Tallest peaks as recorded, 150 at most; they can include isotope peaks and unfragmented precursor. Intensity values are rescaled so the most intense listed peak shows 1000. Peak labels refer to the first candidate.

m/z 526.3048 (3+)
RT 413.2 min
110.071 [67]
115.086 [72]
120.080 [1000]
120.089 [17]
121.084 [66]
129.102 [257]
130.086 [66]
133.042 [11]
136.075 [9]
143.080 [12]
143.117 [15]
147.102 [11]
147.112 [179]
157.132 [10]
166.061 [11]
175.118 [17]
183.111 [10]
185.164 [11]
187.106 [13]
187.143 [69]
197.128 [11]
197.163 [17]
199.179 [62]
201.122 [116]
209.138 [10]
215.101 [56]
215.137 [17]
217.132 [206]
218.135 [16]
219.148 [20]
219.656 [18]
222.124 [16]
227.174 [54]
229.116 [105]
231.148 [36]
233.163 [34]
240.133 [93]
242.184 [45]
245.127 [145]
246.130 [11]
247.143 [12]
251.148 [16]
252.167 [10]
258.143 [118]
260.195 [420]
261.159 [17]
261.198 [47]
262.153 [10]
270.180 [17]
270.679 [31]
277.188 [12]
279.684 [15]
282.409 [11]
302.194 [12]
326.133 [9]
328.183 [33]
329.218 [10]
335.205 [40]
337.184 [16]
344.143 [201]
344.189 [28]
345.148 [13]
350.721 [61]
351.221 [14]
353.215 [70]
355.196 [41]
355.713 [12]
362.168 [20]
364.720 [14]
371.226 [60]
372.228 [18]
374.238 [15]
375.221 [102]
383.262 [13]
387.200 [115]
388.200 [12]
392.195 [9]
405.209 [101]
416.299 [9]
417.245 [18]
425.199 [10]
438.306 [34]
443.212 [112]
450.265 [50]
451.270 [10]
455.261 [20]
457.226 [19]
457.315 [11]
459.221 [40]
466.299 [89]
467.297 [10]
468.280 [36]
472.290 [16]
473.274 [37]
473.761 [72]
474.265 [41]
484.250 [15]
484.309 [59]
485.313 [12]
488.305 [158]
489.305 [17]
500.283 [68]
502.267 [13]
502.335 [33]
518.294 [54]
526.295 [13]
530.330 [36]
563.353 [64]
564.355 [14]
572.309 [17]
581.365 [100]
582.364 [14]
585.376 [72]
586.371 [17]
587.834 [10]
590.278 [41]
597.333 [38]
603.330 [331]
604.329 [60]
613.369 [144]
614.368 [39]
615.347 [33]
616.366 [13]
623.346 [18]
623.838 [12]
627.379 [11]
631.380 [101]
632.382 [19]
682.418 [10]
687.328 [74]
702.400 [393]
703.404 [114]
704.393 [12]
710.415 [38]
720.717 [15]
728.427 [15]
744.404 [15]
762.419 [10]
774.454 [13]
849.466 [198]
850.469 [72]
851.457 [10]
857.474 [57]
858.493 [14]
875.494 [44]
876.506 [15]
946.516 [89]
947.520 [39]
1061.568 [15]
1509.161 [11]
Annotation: imm(F) 120.08 | y2 260.20 | y6 702.40 | y5 603.33 | y1-H2O 129.10 | internal FP-CO 217.13 | internal DLD 344.14 | y7 849.47 | y1 147.11 | y4 488.31 | internal FP 245.13 | b5-H2O 613.37 | b2 258.14 | internal DL-CO 201.12 | y6 isotope 703.40 | internal VDLD 443.21 | internal DL 229.12 | y3 375.22 | b5 631.38 | b2-H2O 240.13 | b4-H2O 466.30 | y8 946.52 | internal PFVDLD 687.33 | y8 2+ 473.76 | y7 isotope 850.47 | b3-H2O 353.22 | y1-NH3 130.09 | imm(F) isotope 121.08 | internal LI-CO 199.18 | b3 371.23 | y5 isotope 604.33 | b4 484.31 | internal VD 215.10 | internal LI 227.17 | y2 isotope 261.20 | y2-H2O 242.18 | b7 875.49 | y8 2+ isotope 474.27 | internal PFVD 459.22 | b5-H2O isotope 614.37 | y8 isotope 947.52 | b6-H2O 710.42 | internal IF-CO 233.16 | internal VDL 328.18 | internal KLIF 502.34 | internal FVD 362.17 | internal FV-CO 219.15 | internal DLDL 457.23 | b5 isotope 632.38 | b3 isotope 372.23 | y4 isotope 489.31 | internal IF 261.16 | internal FP-CO isotope 218.14 | b6 728.43 | internal LIF 374.24 | b6 2+ 364.72 | internal VD-CO 187.11 | internal DLD isotope 345.15 | b6-H2O 2+ 355.71 | internal FV 247.14 | b4 isotope 485.31 | internal FP isotope 246.13 | internal FPF 392.20
Proposed sequence: EKLIFPFVDLDLK, probability 99%
Theoretical neutral mass: 1575.8912 Da | Intensity explained: 74%

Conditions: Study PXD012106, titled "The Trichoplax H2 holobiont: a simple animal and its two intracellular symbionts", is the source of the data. Source organism: Trichoplax sp. H2. Conditions of this sample: material: whole animals. The digest was prepared with trypsin. Measured on Q Exactive (HCD).